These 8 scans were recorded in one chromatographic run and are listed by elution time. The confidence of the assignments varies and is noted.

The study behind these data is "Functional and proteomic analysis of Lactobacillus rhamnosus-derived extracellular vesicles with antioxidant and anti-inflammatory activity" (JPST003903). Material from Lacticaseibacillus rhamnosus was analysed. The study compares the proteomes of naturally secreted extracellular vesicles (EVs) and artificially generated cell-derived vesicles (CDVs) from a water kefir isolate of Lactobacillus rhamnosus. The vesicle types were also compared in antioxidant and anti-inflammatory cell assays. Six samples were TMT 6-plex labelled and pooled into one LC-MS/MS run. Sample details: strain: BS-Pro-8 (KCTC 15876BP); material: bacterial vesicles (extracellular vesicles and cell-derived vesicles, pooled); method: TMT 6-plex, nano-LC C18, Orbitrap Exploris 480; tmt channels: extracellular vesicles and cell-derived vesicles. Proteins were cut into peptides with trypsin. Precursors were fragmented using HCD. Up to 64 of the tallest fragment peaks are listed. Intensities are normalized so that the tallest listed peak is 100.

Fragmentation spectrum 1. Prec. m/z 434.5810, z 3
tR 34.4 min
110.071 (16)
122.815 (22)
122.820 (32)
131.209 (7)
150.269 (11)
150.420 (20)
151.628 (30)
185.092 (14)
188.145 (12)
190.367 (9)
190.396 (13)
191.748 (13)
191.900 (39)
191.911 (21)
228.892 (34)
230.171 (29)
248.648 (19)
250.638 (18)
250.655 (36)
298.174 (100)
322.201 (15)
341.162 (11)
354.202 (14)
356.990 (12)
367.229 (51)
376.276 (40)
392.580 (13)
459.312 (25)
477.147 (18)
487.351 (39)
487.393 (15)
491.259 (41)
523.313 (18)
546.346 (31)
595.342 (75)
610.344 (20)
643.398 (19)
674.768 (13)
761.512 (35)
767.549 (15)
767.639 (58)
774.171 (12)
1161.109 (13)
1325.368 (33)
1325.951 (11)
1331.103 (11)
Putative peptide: [TMT6plex]-HLDPSM[Oxidation]K[TMT6plex]
Conf.: likely, 80%
Ions assigned: b3++ at 298.174; b3 at 595.342; b1 at 367.229; y1 at 376.276; y3-CH4SO at 546.346; tag ion at 230.171; y2-CH4SO at 459.312; y3 at 610.344; y4-CH4SO at 643.398; y2 at 523.313; imm. H at 110.071; y4-CH4SO++ at 322.201; y4++ at 354.202

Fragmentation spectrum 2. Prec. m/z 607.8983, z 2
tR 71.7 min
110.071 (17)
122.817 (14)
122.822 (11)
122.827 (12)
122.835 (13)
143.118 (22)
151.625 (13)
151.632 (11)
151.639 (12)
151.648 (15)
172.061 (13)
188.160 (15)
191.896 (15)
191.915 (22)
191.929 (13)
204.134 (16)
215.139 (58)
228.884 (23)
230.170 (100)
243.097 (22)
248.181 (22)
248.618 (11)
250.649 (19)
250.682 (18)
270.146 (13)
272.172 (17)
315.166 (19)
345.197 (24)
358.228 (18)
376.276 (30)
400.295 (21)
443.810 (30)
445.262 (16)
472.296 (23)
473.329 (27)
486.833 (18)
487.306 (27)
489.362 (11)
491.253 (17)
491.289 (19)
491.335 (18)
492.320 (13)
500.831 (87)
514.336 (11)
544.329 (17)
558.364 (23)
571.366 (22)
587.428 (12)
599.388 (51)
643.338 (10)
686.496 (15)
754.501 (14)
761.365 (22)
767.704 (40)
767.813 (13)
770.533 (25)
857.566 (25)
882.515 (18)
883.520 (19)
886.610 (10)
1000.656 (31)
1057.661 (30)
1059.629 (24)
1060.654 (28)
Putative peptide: no reliable match

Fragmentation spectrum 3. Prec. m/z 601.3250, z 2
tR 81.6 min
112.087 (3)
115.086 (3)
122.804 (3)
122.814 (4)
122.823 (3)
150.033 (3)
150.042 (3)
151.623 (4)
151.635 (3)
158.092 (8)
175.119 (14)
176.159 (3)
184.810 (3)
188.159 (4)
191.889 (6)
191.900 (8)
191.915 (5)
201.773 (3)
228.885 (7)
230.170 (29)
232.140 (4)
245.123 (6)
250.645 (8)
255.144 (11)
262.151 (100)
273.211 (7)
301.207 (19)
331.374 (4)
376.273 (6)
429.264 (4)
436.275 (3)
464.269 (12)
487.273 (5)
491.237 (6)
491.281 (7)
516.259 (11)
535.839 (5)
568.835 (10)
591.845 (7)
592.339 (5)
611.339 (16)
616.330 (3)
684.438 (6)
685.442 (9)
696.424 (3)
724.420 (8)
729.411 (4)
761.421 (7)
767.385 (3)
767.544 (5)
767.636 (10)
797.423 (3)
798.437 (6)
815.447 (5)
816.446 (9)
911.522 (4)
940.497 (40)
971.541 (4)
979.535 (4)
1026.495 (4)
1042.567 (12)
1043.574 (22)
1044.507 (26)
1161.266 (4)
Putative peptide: [TMT6plex]-AYFITDSR
Conf.: likely, 75%
Ions assigned: y2 at 262.151; b6 at 940.497; tag ion at 230.170; b1 at 301.207; b3 at 611.339; y1 at 175.119; b2 at 464.269; y1-NH3 at 158.092; b4 at 724.420; a1 at 273.211; y2-NH3 at 245.123; imm. R-NH3 at 112.087; a2 at 436.275; a4 at 696.424

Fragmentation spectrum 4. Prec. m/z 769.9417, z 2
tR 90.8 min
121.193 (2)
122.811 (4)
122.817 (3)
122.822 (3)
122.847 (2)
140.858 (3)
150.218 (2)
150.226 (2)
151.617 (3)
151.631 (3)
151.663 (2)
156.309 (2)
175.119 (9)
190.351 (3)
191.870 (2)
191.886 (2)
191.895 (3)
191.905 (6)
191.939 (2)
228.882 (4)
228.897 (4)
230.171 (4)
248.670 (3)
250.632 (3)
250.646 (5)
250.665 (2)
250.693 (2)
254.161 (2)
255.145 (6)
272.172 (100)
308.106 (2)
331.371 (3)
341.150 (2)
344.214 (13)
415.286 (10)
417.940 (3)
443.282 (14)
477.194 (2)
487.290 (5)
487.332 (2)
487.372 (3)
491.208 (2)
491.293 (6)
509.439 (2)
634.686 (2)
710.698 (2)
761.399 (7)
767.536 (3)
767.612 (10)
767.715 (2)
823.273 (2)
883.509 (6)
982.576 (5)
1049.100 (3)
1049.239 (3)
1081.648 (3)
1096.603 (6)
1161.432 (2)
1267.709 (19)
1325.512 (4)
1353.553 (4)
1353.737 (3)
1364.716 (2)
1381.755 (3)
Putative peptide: [TMT6plex]-NVPETIVVADPR
Conf.: very likely, 95%
Precursor error: +1.4 ppm
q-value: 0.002
Ions assigned: y2 at 272.172; b10 at 1267.709; b2 at 443.282; b1 at 344.214; a2 at 415.286; y1 at 175.119; y10 at 1096.603; b6 at 883.509; y2-NH3 at 255.145; b7 at 982.576; tag ion at 230.171; b8 at 1081.648; y2-H2O at 254.161

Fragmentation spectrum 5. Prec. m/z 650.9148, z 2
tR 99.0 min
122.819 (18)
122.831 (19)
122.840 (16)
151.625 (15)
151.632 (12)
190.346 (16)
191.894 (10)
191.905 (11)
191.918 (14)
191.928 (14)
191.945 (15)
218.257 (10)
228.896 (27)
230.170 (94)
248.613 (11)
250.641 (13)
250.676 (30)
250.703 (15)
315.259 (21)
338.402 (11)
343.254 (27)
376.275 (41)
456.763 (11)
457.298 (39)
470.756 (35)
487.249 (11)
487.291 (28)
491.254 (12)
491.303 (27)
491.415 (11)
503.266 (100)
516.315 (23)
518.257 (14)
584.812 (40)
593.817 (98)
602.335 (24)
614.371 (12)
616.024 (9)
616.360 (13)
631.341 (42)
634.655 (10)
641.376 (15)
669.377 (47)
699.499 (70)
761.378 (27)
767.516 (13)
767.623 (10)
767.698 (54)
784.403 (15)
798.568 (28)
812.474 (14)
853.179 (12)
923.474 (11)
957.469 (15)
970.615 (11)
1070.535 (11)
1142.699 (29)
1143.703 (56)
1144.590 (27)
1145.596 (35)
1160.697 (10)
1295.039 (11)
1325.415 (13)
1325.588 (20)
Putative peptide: [TMT6plex]-TGDVPLLK[TMT6plex]
Conf.: very likely, 90%
Precursor error: -1.3 ppm
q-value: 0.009
Ions assigned: b3 at 503.266; tag ion at 230.170; y4 at 699.499; y1 at 376.275; y6++ at 457.298; y5 at 798.568; b4 at 602.335; b6 at 812.474; y7 at 970.615

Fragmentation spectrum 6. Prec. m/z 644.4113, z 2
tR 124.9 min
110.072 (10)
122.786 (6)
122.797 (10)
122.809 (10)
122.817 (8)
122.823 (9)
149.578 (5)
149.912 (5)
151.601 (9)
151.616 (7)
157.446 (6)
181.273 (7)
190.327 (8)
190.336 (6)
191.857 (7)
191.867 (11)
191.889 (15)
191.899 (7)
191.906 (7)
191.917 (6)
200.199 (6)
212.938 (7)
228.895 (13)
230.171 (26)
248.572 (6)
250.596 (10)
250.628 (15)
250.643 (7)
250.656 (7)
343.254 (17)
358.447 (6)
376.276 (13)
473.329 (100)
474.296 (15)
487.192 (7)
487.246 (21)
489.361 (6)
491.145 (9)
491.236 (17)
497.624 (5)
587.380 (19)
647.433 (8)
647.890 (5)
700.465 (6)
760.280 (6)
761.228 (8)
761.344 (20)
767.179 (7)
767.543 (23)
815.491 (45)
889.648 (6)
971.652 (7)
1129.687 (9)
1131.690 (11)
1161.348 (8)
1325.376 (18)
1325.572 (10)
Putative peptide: [TMT6plex]-LMLIDPK[TMT6plex]
Conf.: very likely, 85%
Precursor error: +3.3 ppm
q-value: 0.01
Ions assigned: y2 at 473.329; b5 at 815.491; tag ion at 230.171; b3 at 587.380; b1 at 343.254; b2 at 474.296; y1 at 376.276; b4 at 700.465

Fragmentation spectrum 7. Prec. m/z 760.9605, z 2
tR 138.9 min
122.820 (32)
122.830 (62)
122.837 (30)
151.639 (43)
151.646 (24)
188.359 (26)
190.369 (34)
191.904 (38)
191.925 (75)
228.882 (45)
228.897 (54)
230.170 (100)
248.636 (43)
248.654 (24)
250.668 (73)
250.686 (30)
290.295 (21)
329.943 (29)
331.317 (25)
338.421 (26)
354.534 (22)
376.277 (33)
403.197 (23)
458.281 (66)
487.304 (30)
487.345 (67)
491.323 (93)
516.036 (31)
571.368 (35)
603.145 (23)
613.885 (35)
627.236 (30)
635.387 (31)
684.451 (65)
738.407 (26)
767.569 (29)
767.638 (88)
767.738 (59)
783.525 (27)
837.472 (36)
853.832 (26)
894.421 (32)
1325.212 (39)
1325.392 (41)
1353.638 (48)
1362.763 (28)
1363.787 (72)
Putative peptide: [TMT6plex]-IDLIVSGMSK[TMT6plex]
Conf.: likely, 80%
Ions assigned: tag ion at 230.170; b2 at 458.281; b4 at 684.451; y6 at 837.472; b3 at 571.368; y1 at 376.277; b5 at 783.525; y5 at 738.407

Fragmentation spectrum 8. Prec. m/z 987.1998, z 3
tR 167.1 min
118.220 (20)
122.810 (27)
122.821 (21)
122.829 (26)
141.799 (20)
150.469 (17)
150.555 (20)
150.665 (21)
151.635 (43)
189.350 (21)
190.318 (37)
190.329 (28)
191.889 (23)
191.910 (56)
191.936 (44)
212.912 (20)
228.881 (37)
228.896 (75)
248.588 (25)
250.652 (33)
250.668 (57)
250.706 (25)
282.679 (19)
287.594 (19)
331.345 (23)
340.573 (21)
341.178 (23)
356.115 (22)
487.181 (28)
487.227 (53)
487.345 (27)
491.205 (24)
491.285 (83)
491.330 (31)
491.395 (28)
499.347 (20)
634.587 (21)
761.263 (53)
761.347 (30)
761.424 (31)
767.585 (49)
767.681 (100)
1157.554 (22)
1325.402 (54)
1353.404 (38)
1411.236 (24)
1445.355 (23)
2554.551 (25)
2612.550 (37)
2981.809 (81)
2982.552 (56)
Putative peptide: no reliable match